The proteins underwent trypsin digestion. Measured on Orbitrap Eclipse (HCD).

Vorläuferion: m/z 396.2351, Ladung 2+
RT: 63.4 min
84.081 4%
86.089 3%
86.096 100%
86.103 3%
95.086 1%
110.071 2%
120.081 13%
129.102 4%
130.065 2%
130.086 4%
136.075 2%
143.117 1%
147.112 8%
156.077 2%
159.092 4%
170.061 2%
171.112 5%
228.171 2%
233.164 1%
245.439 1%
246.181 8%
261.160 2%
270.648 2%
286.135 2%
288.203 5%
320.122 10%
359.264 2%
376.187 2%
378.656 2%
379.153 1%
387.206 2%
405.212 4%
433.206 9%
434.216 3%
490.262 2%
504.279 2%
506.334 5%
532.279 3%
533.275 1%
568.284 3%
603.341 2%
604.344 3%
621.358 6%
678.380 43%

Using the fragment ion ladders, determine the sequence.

The precursor ion (m/z 396.2351, charge 2+) has a neutral mass of 790.456 Da.

y ions: C-terminus first, starting mass water plus a proton (19.018):
y1 147.112: +128.094 = K
y2 246.181: +99.069 = V
y3 359.264: +113.083 = L/I
y4 506.334: +147.070 = F
y5 621.358: +115.024 = D
y6 678.380: +57.022 = G
Last y -> MH+ (whole peptide): 113.08 = L/I

Stepping through the b ions from the N-terminus, beginning from a proton (1.007):
b2 171.112: +170.105 = possibly A + V, or G + L/I
b3 286.135: +115.023 = D
b4 433.206: +147.071 = F
End of the b ladder to MH+ - H2O: 340.25 = an unread stretch

The peptide IGDFIVK is the match, with a theoretical mass of 790.459 Da. Note that the steps do not separate L from I.

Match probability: 99%
Peak labels: 147.112 -> y1 | 246.181 -> y2 | 359.264 -> y3 | 506.334 -> y4 | 621.358 -> y5 | 678.380 -> y6 | 171.112 -> b2 | 286.135 -> b3 | 433.206 -> b4 | 129.102 -> y1-H2O | 130.086 -> y1-NH3 | 228.171 -> y2-H2O | 143.117 -> a2 | 405.212 -> a4 | 233.164 -> int. FI-CO | 261.160 -> int. FI | 320.122 -> int. GDF | 376.187 -> int. DFI | 84.081 -> Imm-K-NH3 | 86.096 -> Imm-L/I | 120.081 -> Imm-F